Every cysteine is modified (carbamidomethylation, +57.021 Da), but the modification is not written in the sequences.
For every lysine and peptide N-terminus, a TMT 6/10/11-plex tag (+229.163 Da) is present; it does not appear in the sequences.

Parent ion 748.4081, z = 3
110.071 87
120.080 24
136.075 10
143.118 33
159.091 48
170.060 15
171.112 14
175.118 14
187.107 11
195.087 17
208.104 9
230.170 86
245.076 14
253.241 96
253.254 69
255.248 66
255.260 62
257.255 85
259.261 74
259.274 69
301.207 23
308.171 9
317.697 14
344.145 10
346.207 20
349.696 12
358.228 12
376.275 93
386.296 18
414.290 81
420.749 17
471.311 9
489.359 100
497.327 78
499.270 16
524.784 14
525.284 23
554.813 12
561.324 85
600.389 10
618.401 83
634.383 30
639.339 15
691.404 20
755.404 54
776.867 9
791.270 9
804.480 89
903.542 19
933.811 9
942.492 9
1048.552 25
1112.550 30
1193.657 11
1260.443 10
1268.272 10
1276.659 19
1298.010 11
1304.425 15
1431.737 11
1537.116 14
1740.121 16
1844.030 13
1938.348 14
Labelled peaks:
y2	489.36
y1	376.28
y4	804.48
H immonium	110.07
intact tag	230.17
b3	561.32
y3	618.40
b2	414.29
b3-CH4SO	497.33
b5	755.40
W immonium	159.09
internal GI-CO	143.12
b4-CH4SO	634.38
b8	1112.55
b1	301.21
b5-CH4SO	691.40
y5	903.54
a2	386.30
internal HG	195.09
b7++	499.27
internal GI	171.11
internal ED	245.08
b4++	349.70
y3-H2O	600.39
internal DID	344.15
internal HGI	308.17
Best candidate: ALM[+15.9949]HGIEDIDVWELK - 99%
Modifications: oxidation on M3; Precursor mass error: -2.2 ppm; Cleavages seen: 12 of 14; Protein: MICOS complex subunit MIC60 (MGAL_10B032260, A0A8B6F587); Protein positions: 534-548; Organism: Mytilus galloprovincialis; Measured neutral mass: 2242.202 Da

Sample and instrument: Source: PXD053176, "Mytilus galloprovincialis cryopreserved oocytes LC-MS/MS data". Source organism: Mytilus galloprovincialis. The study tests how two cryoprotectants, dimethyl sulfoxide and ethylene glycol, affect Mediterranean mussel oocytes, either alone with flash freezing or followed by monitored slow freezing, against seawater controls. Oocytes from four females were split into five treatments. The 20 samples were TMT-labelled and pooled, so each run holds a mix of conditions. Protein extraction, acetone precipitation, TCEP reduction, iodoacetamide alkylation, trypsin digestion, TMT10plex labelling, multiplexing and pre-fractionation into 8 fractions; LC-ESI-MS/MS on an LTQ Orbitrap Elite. Sample details: material: oocytes; multiplexed conditions: seawater control, DMSO 1.5 M, ethylene glycol 1.5 M, each cryoprotectant with flash freezing or monitored slow freezing; fraction: 5. Proteins were proteolysed with trypsin. MS/MS acquired on LTQ Orbitrap Elite.